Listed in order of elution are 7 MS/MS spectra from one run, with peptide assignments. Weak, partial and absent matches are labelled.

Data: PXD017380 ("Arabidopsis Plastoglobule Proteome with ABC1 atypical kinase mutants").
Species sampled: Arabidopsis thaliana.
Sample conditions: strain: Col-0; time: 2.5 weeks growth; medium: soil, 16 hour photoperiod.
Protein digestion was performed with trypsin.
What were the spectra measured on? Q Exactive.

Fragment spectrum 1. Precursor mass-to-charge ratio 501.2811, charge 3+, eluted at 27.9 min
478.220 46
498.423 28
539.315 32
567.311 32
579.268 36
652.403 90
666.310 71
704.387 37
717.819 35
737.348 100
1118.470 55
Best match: LAKPEILASTTDSR
Estimated confidence: 0.90
Precursor mass error: +4.5 ppm | Explained intensity: 67% | Order taken from the database: L1-E5, T11-R14
What each peak is: {"y4": 478.220, "b5": 539.315, "y5": 579.268, "b6": 652.403, "y6": 666.310, "y7": 737.348}

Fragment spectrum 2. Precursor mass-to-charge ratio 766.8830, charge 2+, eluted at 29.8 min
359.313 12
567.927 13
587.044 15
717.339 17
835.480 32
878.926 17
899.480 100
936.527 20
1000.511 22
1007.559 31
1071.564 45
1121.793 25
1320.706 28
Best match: SGPGYATPLAAM[Oxidation]AGPR
Estimated confidence: 0.60
What each peak is: {"y9-CH4SO": 835.480, "y9": 899.480, "y10-CH4SO": 936.527, "y10": 1000.511, "y11-CH4SO": 1007.559, "y11": 1071.564}

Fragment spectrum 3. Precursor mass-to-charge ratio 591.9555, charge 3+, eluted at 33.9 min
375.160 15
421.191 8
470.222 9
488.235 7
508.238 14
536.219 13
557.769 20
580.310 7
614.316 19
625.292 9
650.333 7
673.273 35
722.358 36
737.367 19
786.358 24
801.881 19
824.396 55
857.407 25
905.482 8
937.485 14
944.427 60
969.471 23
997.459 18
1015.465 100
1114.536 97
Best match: TASASEIVASALHDNC[Carbamidomethyl]K
Estimated confidence: 0.99
Precursor mass error: +4.7 ppm | Explained intensity: 71% | Order taken from the database: T1-A4, S5-E6, N15-K17
What each peak is: {"y3": 421.191, "y9++": 508.238, "y4": 536.219, "y10++": 557.769, "y11++": 614.316, "y5": 673.273, "y13++": 722.358, "y6": 786.358, "y7": 857.407, "y8": 944.427, "y9-H2O": 997.459, "y9": 1015.465, "y10": 1114.536}

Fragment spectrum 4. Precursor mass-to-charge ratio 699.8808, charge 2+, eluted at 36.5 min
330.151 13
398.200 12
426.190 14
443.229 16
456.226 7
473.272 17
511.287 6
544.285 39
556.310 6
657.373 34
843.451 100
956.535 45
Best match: SGGQLIWIAPSGGR
Estimated confidence: 0.90
Precursor mass error: +3.9 ppm | Explained intensity: 80% | Order taken from the database: S1-L5, A9-R14
What each peak is: {"b5": 443.229, "y5-NH3": 456.226, "y6": 544.285, "b6": 556.310, "y7": 657.373, "y8": 843.451, "y9": 956.535}

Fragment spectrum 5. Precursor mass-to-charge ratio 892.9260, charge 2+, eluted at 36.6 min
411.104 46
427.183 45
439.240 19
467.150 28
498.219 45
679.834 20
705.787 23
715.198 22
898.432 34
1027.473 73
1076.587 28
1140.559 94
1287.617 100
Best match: [Gln->pyro-Glu]-QTDVAFLESEKDTYR
Estimated confidence: 0.90
Precursor mass error: +6.2 ppm | Explained intensity: 71% | Order taken from the database: Q1-V4, S9-R15
What each peak is: {"b4": 427.183, "b5": 498.219, "y11++": 679.834, "y7": 898.432, "y8": 1027.473, "y9": 1140.559, "y10": 1287.617}

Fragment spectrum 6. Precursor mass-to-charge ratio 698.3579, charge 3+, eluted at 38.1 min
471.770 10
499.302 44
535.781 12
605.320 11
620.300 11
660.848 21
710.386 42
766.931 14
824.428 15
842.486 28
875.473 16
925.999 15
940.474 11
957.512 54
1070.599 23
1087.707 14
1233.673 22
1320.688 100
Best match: DQTTDLVSYIDSQKPQVR
Estimated confidence: 0.99
Precursor mass error: +3.9 ppm | Explained intensity: 81% | Order taken from the database: D1-T4, S12-K14, P15-R18
What each peak is: {"y4": 499.302, "y11++": 660.848, "y12++": 710.386, "y13++": 766.931, "y14++": 824.428, "y7": 842.486, "y8-NH3": 940.474, "y8": 957.512, "y9": 1070.599, "y10": 1233.673, "y11": 1320.688}

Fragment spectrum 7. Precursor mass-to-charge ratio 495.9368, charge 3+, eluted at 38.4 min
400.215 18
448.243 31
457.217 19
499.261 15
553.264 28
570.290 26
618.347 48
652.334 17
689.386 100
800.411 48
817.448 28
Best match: DNLGGLVQAGIETAK
Estimated confidence: 0.90
Precursor mass error: +3.4 ppm | Explained intensity: 86% | Order taken from the database: D1-L6, G10-I11, E12-K15
What each peak is: {"y4": 448.243, "b6-NH3": 553.264, "b6": 570.290, "y6": 618.347, "b7-NH3": 652.334, "y7": 689.386, "y8-NH3": 800.411, "y8": 817.448}